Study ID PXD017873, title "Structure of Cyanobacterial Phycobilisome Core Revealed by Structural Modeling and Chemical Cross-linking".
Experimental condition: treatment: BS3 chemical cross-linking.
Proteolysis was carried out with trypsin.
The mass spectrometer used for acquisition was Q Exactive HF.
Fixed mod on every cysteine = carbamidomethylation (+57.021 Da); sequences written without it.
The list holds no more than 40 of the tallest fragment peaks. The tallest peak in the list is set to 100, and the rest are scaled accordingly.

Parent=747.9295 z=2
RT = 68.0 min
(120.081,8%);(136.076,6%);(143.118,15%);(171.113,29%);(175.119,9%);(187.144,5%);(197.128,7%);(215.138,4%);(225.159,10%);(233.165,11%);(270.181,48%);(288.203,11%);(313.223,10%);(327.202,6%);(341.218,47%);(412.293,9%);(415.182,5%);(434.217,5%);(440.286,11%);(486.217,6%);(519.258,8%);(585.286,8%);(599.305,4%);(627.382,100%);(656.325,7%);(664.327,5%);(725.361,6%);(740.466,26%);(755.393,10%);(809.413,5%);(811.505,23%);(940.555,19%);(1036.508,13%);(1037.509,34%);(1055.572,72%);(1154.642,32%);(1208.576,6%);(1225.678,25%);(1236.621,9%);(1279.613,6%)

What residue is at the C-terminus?
Arginine, symbol R.

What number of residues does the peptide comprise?
14 residues.

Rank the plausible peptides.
{"GIVAVDEAIPLELR": 0.99}

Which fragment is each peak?
143.118 a2+, 171.113 b2+, 175.119 y1+, 270.181 b3+, 288.203 y2+, 313.223 a4+, 341.218 b4+, 412.293 a5+, 415.182 internal AVDE, 440.286 b5+, 627.382 y5+, 740.466 y6+, 755.393 b8+, 811.505 y7+, 1055.572 y9+, 1154.642 y10+, 1225.678 y11+

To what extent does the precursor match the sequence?
-0.6 ppm, based on a calculated m/z of 747.9299.

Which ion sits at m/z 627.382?
The peak at m/z 627.382 is assigned to y5+, which represents the last 5 residues (PLELR), charge 1+.

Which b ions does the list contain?
b2, b3, b4, b5 and b8.